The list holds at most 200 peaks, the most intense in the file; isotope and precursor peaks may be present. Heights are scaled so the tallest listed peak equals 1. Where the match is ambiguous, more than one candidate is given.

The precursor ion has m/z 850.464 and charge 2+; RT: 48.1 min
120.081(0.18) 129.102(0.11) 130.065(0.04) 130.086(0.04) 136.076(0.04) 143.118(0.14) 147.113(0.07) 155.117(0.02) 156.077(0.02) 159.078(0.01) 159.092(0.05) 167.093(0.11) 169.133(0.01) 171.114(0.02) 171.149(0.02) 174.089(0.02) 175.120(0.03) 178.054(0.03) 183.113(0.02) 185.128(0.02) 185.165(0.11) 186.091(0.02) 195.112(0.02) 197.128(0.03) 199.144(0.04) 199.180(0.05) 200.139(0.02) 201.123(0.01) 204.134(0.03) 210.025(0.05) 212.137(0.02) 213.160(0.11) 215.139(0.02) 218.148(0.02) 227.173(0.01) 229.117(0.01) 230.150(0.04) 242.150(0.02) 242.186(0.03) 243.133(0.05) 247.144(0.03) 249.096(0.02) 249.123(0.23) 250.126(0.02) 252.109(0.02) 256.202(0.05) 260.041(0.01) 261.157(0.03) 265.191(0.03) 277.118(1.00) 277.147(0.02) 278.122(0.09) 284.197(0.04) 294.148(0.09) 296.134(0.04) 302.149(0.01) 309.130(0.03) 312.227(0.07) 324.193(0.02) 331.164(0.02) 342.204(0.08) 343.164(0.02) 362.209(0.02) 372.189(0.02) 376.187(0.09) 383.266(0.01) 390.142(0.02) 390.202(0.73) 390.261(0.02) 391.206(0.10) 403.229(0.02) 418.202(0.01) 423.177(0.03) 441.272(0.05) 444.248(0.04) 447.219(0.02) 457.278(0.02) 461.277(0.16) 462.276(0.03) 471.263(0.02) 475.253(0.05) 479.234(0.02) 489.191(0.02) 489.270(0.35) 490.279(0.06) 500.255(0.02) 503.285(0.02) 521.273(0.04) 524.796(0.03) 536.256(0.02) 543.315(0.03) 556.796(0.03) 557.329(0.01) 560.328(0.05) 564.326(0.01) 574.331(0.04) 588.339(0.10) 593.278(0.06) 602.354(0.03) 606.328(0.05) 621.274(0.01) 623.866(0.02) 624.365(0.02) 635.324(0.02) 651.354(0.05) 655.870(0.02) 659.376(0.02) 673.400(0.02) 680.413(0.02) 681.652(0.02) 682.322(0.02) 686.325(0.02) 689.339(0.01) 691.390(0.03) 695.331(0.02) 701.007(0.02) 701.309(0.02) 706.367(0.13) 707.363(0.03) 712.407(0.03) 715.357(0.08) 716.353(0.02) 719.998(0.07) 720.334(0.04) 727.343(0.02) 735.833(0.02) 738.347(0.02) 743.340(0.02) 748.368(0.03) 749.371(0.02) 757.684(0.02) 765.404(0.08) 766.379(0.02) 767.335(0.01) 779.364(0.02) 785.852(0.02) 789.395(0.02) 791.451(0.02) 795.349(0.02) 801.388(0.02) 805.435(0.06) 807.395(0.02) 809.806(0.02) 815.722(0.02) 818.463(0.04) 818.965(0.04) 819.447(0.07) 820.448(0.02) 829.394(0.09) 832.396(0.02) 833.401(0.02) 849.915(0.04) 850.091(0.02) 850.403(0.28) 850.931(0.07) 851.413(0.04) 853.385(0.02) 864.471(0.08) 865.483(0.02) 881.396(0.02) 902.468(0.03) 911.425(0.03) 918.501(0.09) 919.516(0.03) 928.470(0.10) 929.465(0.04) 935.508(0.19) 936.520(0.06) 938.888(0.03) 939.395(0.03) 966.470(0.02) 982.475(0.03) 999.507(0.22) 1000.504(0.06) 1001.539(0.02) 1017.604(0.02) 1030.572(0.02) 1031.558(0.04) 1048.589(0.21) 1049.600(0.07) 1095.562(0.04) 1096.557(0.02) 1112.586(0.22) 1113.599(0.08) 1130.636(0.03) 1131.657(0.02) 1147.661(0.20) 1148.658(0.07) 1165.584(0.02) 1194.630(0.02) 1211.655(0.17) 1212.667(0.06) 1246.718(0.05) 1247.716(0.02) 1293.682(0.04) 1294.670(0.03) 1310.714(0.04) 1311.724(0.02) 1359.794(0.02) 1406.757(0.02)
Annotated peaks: 147.113 -> y1 | 294.148 -> y2 | 521.273 -> y4 | 715.357 -> y5 | 829.394 -> y6 | 928.470 -> y7 | 999.507 -> y8 | 500.255 -> y8(2+) | 1112.586 -> y9 | 556.796 -> y9(2+) | 1211.655 -> y10 | 606.328 -> y10(2+) | 1310.714 -> y11 | 655.870 -> y11(2+) | 712.407 -> y12(2+) | 277.118 -> b2 | 390.202 -> b3 | 489.270 -> b4 | 588.339 -> b5 | 1293.682 -> b11 | 129.102 -> y1-H2O | 130.086 -> y1-NH3 | 230.150 -> y2-CH4SO | 457.278 -> y4-CH4SO | 651.354 -> y5-CH4SO | 765.404 -> y6-CH4SO | 864.471 -> y7-CH4SO | 935.508 -> y8-CH4SO | 982.475 -> y8-NH3 | 1048.589 -> y9-CH4SO | 1095.562 -> y9-NH3 | 524.796 -> y9-CH4SO(2+) | 1147.661 -> y10-CH4SO | 1194.630 -> y10-NH3 | 574.331 -> y10-CH4SO(2+) | 1246.718 -> y11-CH4SO | 623.866 -> y11-CH4SO(2+) | 372.189 -> b3-H2O | 471.263 -> b4-H2O | 249.123 -> a2 | 362.209 -> a3 | 461.277 -> a4 | 818.463 -> precursor-CH4SO(2+) | 143.118 -> AV-CO internal | 171.114 -> AV internal | 171.149 -> VV-CO internal | 185.128 -> IA internal | 185.165 -> LV-CO internal | 199.144 -> VV internal | 213.160 -> LV internal | 215.139 -> EL-CO internal | 243.133 -> EL internal | 284.197 -> VIA internal | 309.130 -> NH[Carbamidomethyl] internal | 312.227 -> LVV internal | 324.193 -> ELV-H2O internal | 342.204 -> ELV internal | 383.266 -> VVIA internal | 441.272 -> ELVV internal | 479.234 -> AVNH[Carbamidomethyl] internal | 536.256 -> NH[Carbamidomethyl]NI internal | 120.081 -> imm F | 250.126 -> a2 isotope | 278.122 -> b2 isotope | 391.206 -> b3 isotope | 462.276 -> a4 isotope | 624.365 -> y11-CH4SO(2+) isotope | 818.965 -> precursor-CH4SO(2+) isotope | 1000.504 -> y8 isotope | 1049.600 -> y9-CH4SO isotope | 1096.557 -> y9-NH3 isotope | 1113.599 -> y9 isotope | 1148.658 -> y10-CH4SO isotope | 1212.667 -> y10 isotope | 1247.716 -> y11-CH4SO isotope | 1311.724 -> y11 isotope
Top candidate: FELVVIAVNH[Carbamidomethyl]NIM[Oxidation]K
Estimated confidence: highly likely, 90%
Lower-ranked matches: none in contention
Mods: carbamidomethylation on H10 and oxidation on M13
Formula: C77H126N20O21S
Calculated monoisotopic mass: 1698.9127 Da
Share of listed intensity explained: 65%
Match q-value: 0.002
Precursor neutral mass: 1698.913 Da

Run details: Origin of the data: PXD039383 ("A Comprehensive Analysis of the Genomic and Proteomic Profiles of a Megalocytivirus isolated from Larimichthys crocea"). The analysed material came from Megalocytivirus sp. The sample: strain: FD201807; material: purified virions; genome: OQ475017. The sample was digested using trypsin. How were the spectra acquired? On Q Exactive HF, using HCD.